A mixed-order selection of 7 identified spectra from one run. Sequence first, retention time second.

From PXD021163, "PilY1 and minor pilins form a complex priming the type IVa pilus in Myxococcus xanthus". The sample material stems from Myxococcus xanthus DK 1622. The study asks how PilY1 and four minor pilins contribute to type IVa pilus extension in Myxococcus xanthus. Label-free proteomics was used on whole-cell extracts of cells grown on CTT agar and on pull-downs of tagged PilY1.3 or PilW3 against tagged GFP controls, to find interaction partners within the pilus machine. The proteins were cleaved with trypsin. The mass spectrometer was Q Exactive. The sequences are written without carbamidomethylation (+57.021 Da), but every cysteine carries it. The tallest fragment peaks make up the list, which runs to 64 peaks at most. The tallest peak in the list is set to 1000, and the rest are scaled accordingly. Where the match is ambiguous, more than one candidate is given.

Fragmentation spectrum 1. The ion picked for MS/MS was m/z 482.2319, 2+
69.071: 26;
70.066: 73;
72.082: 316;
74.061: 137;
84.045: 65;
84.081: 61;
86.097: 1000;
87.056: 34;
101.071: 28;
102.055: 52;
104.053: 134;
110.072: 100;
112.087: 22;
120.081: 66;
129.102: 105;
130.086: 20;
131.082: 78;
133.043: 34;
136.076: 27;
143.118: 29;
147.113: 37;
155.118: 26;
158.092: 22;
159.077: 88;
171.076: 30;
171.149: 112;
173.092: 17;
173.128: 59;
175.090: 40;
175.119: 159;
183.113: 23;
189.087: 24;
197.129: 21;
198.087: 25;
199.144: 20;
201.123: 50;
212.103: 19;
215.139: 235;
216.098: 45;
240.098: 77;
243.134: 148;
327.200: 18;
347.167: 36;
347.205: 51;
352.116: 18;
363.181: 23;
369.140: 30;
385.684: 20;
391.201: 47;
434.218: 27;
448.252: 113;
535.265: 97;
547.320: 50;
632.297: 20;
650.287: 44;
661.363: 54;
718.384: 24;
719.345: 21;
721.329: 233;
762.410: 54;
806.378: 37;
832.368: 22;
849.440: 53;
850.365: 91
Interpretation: IEADTAGMR [secure]
Peak assignments: {"Imm-T": 74.061, "Imm-E-H2O": 84.045, "Imm-L/I": 86.097, "Imm-E": 102.055, "Imm-M": 104.053, "Imm-R-NH3": 112.087, "y1-NH3": 158.092, "internal TA": 173.092, "y1": 175.119, "a2": 215.139, "b2": 243.134, "y3": 363.181, "y4": 434.218, "y5": 535.265, "y6": 650.287, "y7": 721.329, "y8-H2O": 832.368, "y8": 850.365}
Retention time: 17.0 min

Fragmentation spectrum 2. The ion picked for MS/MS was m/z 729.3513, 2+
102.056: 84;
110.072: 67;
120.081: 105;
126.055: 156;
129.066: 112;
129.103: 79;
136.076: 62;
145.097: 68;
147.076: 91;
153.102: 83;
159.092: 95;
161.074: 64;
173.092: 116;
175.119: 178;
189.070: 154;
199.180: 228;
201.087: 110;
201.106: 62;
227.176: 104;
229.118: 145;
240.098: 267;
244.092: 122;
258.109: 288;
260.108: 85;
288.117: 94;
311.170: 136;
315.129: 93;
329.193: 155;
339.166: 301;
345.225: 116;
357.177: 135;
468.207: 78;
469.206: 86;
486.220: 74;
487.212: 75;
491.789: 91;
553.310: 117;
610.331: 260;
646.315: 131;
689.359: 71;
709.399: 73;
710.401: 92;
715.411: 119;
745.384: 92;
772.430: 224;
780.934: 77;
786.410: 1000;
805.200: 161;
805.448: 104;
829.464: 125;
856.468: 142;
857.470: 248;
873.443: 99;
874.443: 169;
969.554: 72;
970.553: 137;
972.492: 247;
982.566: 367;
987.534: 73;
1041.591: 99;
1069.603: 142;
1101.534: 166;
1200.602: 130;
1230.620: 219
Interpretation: EQVEWPGTADAVR [secure]
Peak assignments: {"a1": 102.056, "Imm-W": 159.092, "y1": 175.119, "b2-H2O": 240.098, "b2": 258.109, "b3-H2O": 339.166, "y3": 345.225, "b3": 357.177, "b4-H2O": 468.207, "b4": 486.220, "y7": 689.359, "y8": 786.410, "y9": 972.492, "y10": 1101.534, "y11": 1200.602}
Further peaks fit a co-eluting peptide: TADQAIFVGPPPSR, 2+, precursor 728.38. Ions: b2 173.092, b3 288.117, b5 487.212, y5 553.310, y6 610.331, y7 709.399, y8 856.468, y9 969.554
Retention time: 49.3 min

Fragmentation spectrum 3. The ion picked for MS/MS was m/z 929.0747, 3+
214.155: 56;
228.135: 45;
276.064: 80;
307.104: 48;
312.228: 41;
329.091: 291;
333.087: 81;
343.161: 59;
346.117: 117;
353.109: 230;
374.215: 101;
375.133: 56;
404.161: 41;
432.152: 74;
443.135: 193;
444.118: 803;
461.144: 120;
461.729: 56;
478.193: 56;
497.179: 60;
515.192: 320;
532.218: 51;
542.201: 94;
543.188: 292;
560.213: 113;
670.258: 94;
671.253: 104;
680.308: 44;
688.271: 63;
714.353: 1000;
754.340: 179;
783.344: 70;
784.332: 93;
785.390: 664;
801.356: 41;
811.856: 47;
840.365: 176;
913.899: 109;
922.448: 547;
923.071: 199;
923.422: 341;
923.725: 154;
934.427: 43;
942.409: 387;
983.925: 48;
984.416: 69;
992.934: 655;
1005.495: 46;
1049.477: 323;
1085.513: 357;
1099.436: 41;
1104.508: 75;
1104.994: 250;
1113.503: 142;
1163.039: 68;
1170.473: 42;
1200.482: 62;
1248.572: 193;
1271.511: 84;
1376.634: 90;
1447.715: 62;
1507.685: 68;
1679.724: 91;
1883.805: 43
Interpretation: QGCDVQITGFGDMQYYHAPNEQAR [secure]
Peak assignments: {"internal VQ": 228.135, "internal CD": 276.064, "b3-NH3": 329.091, "internal GCD": 333.087, "internal DVQ": 343.161, "b3": 346.117, "y3": 374.215, "internal CDV": 375.133, "internal GCDV": 432.152, "b4-H2O": 443.135, "b4-NH3": 444.118, "b4": 461.144, "y8(2+)": 461.729, "a5": 532.218, "b5-H2O": 542.201, "b5-NH3": 543.188, "b5": 560.213, "b6-H2O": 670.258, "y11-NH3(2+)": 680.308, "b6": 688.271, "y6": 714.353, "y12(2+)": 754.340, "b7-H2O": 783.344, "b7-NH3": 784.332, "y7": 785.390, "b7": 801.356, "y13(2+)": 811.856, "y14(2+)": 840.365, "y15(2+)": 913.899, "y8": 922.448, "prec-H2O(3+)": 923.071, "y16(2+)": 942.409, "y17-H2O(2+)": 983.925, "y17-NH3(2+)": 984.416, "y17(2+)": 992.934, "y18(2+)": 1049.477, "y9": 1085.513, "y19-H2O(2+)": 1104.508, "y19-NH3(2+)": 1104.994, "y19(2+)": 1113.503, "y20(2+)": 1163.039, "y10": 1248.572, "y11": 1376.634, "y12": 1507.685, "y14": 1679.724, "y16": 1883.805}
Retention time: 62.8 min

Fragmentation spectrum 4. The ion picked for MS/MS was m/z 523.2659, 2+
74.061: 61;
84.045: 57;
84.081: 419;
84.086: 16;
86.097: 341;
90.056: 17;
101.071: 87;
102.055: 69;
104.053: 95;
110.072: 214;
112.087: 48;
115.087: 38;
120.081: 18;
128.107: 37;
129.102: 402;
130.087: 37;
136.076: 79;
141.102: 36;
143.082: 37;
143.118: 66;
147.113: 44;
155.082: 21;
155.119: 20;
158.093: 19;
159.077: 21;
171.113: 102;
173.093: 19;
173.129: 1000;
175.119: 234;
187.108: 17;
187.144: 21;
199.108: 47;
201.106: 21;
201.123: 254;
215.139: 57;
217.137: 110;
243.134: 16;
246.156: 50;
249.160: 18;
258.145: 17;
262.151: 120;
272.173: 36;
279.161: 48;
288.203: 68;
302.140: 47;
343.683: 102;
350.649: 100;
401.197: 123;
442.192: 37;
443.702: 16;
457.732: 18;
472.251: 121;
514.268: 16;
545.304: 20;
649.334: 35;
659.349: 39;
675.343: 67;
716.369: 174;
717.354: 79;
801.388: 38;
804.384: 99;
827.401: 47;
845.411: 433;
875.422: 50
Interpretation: TVEGNQELR [secure]
Peak assignments: {"a1": 74.061, "Imm-E-H2O": 84.045, "Imm-L/I": 86.097, "Imm-Q": 101.071, "Imm-E": 102.055, "Imm-R-NH3": 112.087, "y1-NH3": 158.093, "a2": 173.129, "y1": 175.119, "b2": 201.123, "internal EL-CO": 215.139, "internal EL": 243.134, "y2": 288.203, "prec-H2O(2+)": 514.268, "y4": 545.304, "y5": 659.349, "y6": 716.369, "y7-H2O": 827.401, "y7": 845.411}
Retention time: 12.4 min

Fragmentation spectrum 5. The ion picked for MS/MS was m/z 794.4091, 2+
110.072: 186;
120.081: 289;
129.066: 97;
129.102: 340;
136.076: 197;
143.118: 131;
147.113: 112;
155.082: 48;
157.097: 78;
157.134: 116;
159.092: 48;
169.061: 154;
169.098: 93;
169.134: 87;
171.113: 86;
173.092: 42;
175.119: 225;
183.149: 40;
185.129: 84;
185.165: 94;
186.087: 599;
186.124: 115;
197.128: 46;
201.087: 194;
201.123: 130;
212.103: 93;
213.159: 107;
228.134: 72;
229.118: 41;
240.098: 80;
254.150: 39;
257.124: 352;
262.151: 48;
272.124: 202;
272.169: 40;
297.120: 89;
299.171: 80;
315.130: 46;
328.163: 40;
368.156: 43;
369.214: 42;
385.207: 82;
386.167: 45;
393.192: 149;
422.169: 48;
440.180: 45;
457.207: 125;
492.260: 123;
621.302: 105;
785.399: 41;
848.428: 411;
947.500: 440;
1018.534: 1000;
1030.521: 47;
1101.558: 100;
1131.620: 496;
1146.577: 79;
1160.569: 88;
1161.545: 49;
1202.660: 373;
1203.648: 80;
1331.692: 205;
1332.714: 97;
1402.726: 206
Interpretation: GQAEAIAVNLEVMSR [secure]
Peak assignments: {"internal AV-CO": 143.118, "internal AI-CO": 157.134, "b2-NH3": 169.061, "internal AV": 171.113, "internal AE-CO": 173.092, "y1": 175.119, "internal AI": 185.129, "b2": 186.087, "internal AE": 201.087, "internal EV-CO": 201.123, "internal NL": 228.134, "internal EV": 229.118, "b3-NH3": 240.098, "b3": 257.124, "y2": 262.151, "internal AEA": 272.124, "b4-H2O": 368.156, "internal AEAI": 385.207, "b4": 386.167, "y3": 393.192, "b5-NH3": 440.180, "b5": 457.207, "y4": 492.260, "y5": 621.302, "prec-H2O(2+)": 785.399, "y7": 848.428, "y8": 947.500, "y9": 1018.534, "y10": 1131.620, "y11": 1202.660, "y12": 1331.692, "y13": 1402.726}
Retention time: 70.5 min

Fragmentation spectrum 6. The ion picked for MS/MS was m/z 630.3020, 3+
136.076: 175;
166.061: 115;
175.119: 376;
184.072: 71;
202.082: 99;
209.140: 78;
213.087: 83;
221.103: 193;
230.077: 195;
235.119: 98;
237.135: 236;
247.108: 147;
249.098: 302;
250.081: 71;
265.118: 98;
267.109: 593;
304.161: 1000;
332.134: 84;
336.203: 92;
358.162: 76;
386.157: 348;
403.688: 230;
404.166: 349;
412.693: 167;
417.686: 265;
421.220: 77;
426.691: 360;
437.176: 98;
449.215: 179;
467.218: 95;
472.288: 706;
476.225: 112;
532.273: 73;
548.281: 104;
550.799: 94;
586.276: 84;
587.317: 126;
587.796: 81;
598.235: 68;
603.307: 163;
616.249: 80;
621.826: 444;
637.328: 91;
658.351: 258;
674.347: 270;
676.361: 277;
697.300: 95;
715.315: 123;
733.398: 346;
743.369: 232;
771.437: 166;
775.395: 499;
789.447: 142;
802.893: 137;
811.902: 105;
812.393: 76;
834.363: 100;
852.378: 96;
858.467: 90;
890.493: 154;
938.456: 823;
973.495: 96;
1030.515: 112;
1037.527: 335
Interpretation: EHHPDVHVYTAAIDER [secure]
Peak assignments: {"Imm-Y": 136.076, "y1": 175.119, "internal VH-CO": 209.140, "internal PD": 213.087, "internal HP": 235.119, "internal VH": 237.135, "internal YT-H2O": 247.108, "b2-H2O": 249.098, "internal YT": 265.118, "b2": 267.109, "y2": 304.161, "internal VHV": 336.203, "b6(2+)": 358.162, "b3-H2O": 386.157, "b3": 404.166, "b7-H2O(2+)": 417.686, "b7(2+)": 426.691, "internal HPDV": 449.215, "b8-H2O(2+)": 467.218, "b8(2+)": 476.225, "y4": 532.273, "internal PDVHV": 548.281, "y10(2+)": 587.796, "b5-H2O": 598.235, "y5": 603.307, "b5": 616.249, "y11(2+)": 637.328, "y6": 674.347, "b6-H2O": 697.300, "b6": 715.315, "y13(2+)": 743.369, "y7": 775.395, "y14-H2O(2+)": 802.893, "y14(2+)": 811.902, "b7-H2O": 834.363, "b7": 852.378, "y8": 938.456, "y9": 1037.527}
Retention time: 32.1 min

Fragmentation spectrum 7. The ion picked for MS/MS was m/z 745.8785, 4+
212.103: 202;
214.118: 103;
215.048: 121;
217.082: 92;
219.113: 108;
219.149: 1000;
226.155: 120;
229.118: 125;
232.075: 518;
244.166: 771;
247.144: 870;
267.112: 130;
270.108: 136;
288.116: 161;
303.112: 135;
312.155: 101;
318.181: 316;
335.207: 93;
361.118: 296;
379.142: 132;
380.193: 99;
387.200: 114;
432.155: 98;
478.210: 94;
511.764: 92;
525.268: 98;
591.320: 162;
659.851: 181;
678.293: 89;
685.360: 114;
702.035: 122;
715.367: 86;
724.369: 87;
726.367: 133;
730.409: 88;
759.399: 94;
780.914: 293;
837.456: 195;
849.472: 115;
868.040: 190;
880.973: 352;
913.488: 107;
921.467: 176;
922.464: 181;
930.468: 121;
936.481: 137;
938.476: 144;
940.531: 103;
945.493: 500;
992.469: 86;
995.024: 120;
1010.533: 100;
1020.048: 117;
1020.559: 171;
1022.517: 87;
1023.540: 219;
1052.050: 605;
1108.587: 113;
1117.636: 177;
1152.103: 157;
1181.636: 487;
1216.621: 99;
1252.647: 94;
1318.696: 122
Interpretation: VFACAESLGGVESLIEHPAIM(+15.99)THASIPK [secure]
Peak assignments: {"internal GGV": 214.118, "internal ES": 217.082, "internal FA": 219.113, "a2": 219.149, "y2-H2O": 226.155, "internal VE": 229.118, "internal AC": 232.075, "y2": 244.166, "b2": 247.144, "internal ACA": 303.112, "b3": 318.181, "internal CAE": 361.118, "internal FAC": 379.142, "internal IEH": 380.193, "internal ACAE": 432.155, "b4": 478.210, "y11(2+)": 591.320, "y12(2+)": 659.851, "b6": 678.293, "y13-H2O(2+)": 715.367, "y13(2+)": 724.369, "y14(2+)": 780.914, "y15(2+)": 837.456, "y16(2+)": 880.973, "y17-H2O(2+)": 936.481, "y17(2+)": 945.493, "y18(2+)": 995.024, "y20-CH4SO(2+)": 1020.048, "y19(2+)": 1023.540, "y20(2+)": 1052.050, "y21(2+)": 1108.587, "y11-CH4SO": 1117.636, "y22(2+)": 1152.103, "y11": 1181.636, "y23(2+)": 1216.621, "y12": 1318.696}
Retention time: 85.3 min